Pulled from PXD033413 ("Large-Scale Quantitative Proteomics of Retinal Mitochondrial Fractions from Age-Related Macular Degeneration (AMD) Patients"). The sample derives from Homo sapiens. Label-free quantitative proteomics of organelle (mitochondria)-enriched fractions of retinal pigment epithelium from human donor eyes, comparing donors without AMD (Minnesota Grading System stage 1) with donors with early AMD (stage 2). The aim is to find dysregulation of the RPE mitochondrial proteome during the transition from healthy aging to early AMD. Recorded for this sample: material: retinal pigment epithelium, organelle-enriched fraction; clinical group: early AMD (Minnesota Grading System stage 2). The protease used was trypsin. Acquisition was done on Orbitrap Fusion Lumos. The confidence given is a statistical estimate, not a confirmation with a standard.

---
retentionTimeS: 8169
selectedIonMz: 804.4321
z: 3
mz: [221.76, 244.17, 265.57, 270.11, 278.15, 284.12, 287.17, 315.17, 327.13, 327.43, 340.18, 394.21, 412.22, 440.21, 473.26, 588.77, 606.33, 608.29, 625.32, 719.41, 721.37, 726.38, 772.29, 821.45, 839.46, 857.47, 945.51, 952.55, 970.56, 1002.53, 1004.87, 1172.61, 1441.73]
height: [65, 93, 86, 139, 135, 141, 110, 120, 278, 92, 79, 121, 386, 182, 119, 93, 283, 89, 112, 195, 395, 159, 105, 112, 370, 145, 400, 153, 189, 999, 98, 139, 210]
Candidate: TGGVQTVTLIPGDGIGPEISAAVMK
Assignment confidence: good
Chemical formula: C105H179N27O35S | Calculated mass: 2410.2778 Da | Taxon: Homo sapiens | Stretches of unproven order: T1-V4, Q5-L9, P11-D13, G14-I15, P17-E18, S20-V23, M24-K25
Ion assignments: 278.15 (y2 +MK), 606.33 (y6), 719.41 (y7 +I), 945.51 (y9 +PE), 473.26 (y9++), 1002.53 (y10 +G), 1172.61 (y12 +GI), 1441.73 (y15 +PGD), 721.37 (y15++), 315.17 (b4), 857.47 (b9), 970.56 (b10 +I), 625.32 (b7-H2O), 726.38 (b8-H2O), 839.46 (b9-H2O), 952.55 (b10-H2O), 287.17 (a4), 270.11 (int. PGD), 284.12 (int. GPE), 327.13 (int. PGDG), 440.21 (int. PGDGI)